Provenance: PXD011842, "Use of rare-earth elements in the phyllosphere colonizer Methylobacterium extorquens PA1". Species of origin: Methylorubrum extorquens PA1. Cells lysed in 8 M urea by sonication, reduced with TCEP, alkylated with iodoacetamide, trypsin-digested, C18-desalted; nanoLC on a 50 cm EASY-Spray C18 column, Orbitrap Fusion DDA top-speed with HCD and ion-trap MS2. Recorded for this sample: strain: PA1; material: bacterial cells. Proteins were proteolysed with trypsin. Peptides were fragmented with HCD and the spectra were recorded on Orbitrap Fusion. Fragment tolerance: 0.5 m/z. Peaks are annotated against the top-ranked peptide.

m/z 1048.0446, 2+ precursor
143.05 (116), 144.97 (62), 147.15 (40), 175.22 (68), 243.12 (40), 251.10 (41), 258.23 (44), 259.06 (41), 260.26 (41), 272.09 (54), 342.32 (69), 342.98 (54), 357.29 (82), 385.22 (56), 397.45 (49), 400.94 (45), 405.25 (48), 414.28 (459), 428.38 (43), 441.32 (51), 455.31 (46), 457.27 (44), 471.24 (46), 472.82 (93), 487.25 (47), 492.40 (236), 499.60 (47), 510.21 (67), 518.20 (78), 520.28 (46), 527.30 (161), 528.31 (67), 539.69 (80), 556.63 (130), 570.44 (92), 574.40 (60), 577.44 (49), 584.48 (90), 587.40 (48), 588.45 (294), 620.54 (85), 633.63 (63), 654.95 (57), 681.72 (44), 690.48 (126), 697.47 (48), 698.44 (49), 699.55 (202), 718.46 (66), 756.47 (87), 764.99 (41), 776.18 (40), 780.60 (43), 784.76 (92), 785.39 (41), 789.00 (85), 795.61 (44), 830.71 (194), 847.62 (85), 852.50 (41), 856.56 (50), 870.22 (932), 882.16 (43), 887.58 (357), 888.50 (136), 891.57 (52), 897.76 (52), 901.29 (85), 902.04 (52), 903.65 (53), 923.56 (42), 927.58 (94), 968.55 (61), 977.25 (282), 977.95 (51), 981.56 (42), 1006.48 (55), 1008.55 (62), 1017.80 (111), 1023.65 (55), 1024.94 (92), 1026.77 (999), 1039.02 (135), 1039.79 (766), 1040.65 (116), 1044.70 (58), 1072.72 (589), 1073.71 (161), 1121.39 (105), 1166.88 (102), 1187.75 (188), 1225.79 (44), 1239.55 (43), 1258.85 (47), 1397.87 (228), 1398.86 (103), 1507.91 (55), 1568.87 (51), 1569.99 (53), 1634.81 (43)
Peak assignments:
175.22,y1
405.25,y3
492.40,y4
620.54,y5
830.71,y7
887.58,y8
1072.72,y10
1187.75,y11
1397.87,y13
699.55,y13++
756.47,y14++
1568.87,y15
870.22,y17++
927.58,y18++
977.25,y19++
357.29,b3
414.28,b4
527.30,b5
584.48,b6
698.44,b7
795.61,b8
1023.65,b10
690.48,y13-H2O++
891.57,b9-NH3
1039.02,parent-H2O++
528.31,b5 M+1
888.50,y8 M+1
1073.71,y10 M+1
1398.86,y13 M+1
1569.99,y15 M+1
Interpretation: [+43.0058]-VVDGLGNPIDGKGPIQSTER, 90%
Precursor mass error: +2.0 ppm | Matched intensity: 47% | Cleavages seen: 16 of 19 | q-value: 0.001 | Precursor neutral mass: 2094.075 Da | Stretches of unproven order: G11-K12, P14-I15, T18-E19